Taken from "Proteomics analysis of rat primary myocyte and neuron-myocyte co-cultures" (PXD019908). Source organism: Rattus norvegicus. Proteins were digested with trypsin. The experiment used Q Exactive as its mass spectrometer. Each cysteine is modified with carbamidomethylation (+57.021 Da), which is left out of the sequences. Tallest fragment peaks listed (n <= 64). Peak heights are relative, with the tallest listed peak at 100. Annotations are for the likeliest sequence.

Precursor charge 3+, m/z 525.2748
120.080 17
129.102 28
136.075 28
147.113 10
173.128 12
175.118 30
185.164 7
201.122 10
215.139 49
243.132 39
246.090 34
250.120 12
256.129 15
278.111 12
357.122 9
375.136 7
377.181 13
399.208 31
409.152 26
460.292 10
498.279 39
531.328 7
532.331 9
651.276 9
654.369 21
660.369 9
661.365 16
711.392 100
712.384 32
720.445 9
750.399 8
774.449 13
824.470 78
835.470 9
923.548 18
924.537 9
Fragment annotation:
ion	m/z
y1	175.12
y3	399.21
y4	498.28
y6	654.37
y7	711.39
y8	824.47
y9	923.55
b2	243.13
b5	651.28
a2	215.14
int. MN	246.09
int. NY-28	250.12
int. NY	278.11
int. NYV	377.18
int. MNY	409.15
imm Y	136.08
Peptide matches: {"LEMNYVLGGVVSHR": 0.99}
Theoretical neutral mass: 1572.8082 Da; Precursor error: -3.6 ppm; Backbone bonds with an ion: 8 of 13; Protein: Fibulin-1 (Fbln1, D3ZQ25); Protein positions: 678-691; Species: Rattus norvegicus; Neutral mass: 1572.803 Da; Order taken from the database: L1-E2, M3-Y5, G9-V10, S12-H13